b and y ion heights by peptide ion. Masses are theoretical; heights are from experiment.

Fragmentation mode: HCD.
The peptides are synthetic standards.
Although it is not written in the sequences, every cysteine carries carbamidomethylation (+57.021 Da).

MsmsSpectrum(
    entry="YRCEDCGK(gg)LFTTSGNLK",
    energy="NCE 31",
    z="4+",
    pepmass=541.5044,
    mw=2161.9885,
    data={
    147.113: (17, "y1"),
    259.650: (5, "y5^2"),
    260.197: (10, "y2"),
    305.126: (6, "b4^2"),
    310.174: (6, "y6^2"),
    320.172: (12, "b2"),
    360.698: (3, "y7^2"),
    362.640: (21, "b5^2"),
    374.240: (6, "y3"),
    427.238: (2, "y11^3"),
    431.261: (35, "y4"),
    442.655: (6, "b6^2"),
    480.202: (7, "b3"),
    515.559: (3, "b11^3"),
    518.293: (100, "y5"),
    578.252: (6, "b13^3"),
    592.235: (23, "b8^2"),
    609.245: (18, "b4"),
    619.341: (75, "y6"),
    635.274: (11, "b15^3"),
    640.354: (5, "y11^2"),
    648.777: (17, "b9^2"),
    720.389: (39, "y7"),
    722.311: (7, "b10^2"),
    724.272: (47, "b5"),
    772.835: (4, "b11^2"),
    867.457: (7, "y8"),
    884.303: (8, "b6"),
    941.324: (10, "b7"),
    980.541: (6, "y9"),
    1183.462: (4, "b8")
}
)

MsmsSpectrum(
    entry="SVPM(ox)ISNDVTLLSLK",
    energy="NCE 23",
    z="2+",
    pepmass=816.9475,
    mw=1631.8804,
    data={
    347.229: (2, "y3"),
    723.897: (100, "y13^2"),
    1089.615: (3, "y10"),
    1202.699: (3, "y11"),
    1446.787: (1, "y13")
}
)

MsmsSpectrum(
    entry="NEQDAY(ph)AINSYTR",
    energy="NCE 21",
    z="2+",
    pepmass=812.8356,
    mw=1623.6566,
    data={
    175.119: (6, "y1"),
    244.093: (31, "b2"),
    276.167: (6, "y2"),
    372.151: (34, "b3"),
    439.230: (19, "y3"),
    487.178: (23, "b4"),
    526.262: (35, "y4"),
    558.215: (30, "b5"),
    640.305: (70, "y5"),
    691.293: (100, "y11^2"),
    753.389: (34, "y6"),
    755.814: (16, "y12^2"),
    801.245: (43, "b6"),
    824.426: (68, "y7"),
    872.282: (16, "b7"),
    985.366: (35, "b8"),
    1067.456: (69, "y8"),
    1099.409: (7, "b9"),
    1138.493: (40, "y9"),
    1186.441: (5, "b10"),
    1253.520: (86, "y10"),
    1381.578: (9, "y11")
}
)

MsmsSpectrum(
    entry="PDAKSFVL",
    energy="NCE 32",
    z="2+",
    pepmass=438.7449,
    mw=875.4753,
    data={
    132.102: (100, "y1"),
    213.087: (75, "b2"),
    231.170: (25, "y2"),
    284.124: (46, "b3"),
    323.663: (22, "b6^2"),
    373.198: (14, "b7^2"),
    412.219: (37, "b4"),
    499.251: (23, "b5"),
    593.366: (10, "y5"),
    646.320: (38, "b6"),
    664.403: (21, "y6"),
    745.388: (33, "b7"),
    779.430: (22, "y7")
}
)

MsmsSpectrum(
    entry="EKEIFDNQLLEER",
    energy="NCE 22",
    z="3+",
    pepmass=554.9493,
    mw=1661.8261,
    data={
    175.119: (2, "y1"),
    258.145: (1, "b2"),
    273.648: (9, "y4^2"),
    304.162: (9, "y2"),
    330.190: (7, "y5^2"),
    387.187: (2, "b3"),
    394.219: (3, "y6^2"),
    433.204: (39, "y3"),
    438.709: (4, "b7^2"),
    451.241: (4, "y7^2"),
    500.271: (5, "b4"),
    502.738: (23, "b8^2"),
    508.754: (2, "y8^2"),
    546.288: (100, "y4"),
    559.280: (12, "b9^2"),
    582.288: (6, "y9^2"),
    615.822: (2, "b10^2"),
    647.340: (2, "b5"),
    659.372: (37, "y5"),
    762.367: (3, "b6"),
    787.431: (3, "y6"),
    876.410: (3, "b7"),
    1004.468: (10, "b8"),
    1117.552: (3, "b9")
}
)

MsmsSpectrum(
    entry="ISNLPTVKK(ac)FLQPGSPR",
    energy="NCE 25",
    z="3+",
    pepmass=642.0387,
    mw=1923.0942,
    data={
    201.123: (3, "b2"),
    257.143: (6, "y5^2"),
    315.166: (17, "b3"),
    428.250: (9, "b4"),
    513.278: (32, "y5"),
    585.848: (3, "b10^2"),
    600.348: (3, "y10^2"),
    649.883: (3, "y11^2"),
    700.406: (1, "y12^2"),
    706.419: (5, "b12^2"),
    725.419: (2, "b7"),
    748.933: (100, "y13^2"),
    754.421: (4, "y7"),
    805.475: (6, "y14^2"),
    862.496: (15, "y15^2"),
    901.489: (2, "y8"),
    906.012: (18, "y16^2"),
    1071.595: (1, "y9"),
    1170.688: (2, "b10")
}
)

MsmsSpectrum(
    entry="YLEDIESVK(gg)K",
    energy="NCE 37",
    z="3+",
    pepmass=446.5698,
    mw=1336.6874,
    data={
    147.113: (14, "y1"),
    277.155: (58, "b2"),
    389.251: (100, "y2"),
    406.197: (13, "b3"),
    488.319: (16, "y3"),
    521.224: (32, "b4"),
    575.351: (40, "y4"),
    634.308: (1, "b5"),
    704.394: (16, "y5"),
    817.478: (3, "y6"),
    932.505: (3, "y7"),
    1061.547: (1, "y8")
}
)

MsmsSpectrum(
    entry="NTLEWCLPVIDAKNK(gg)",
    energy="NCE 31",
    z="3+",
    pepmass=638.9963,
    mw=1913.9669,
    data={
    188.103: (23, "y2^2"),
    216.098: (30, "b2"),
    261.156: (11, "y1"),
    329.182: (11, "b3"),
    345.182: (2, "y5^2"),
    375.199: (19, "y2"),
    401.725: (4, "y6^2"),
    458.225: (20, "b4"),
    499.785: (42, "y8^2"),
    503.294: (15, "y3"),
    556.327: (8, "y9^2"),
    574.331: (34, "y4"),
    636.342: (3, "y10^2"),
    644.304: (9, "b5"),
    689.358: (66, "y5"),
    729.382: (4, "y11^2"),
    802.442: (69, "y6"),
    804.334: (17, "b6"),
    850.445: (4, "y13^2"),
    917.419: (15, "b7"),
    998.563: (100, "y8"),
    1111.647: (7, "y9")
}
)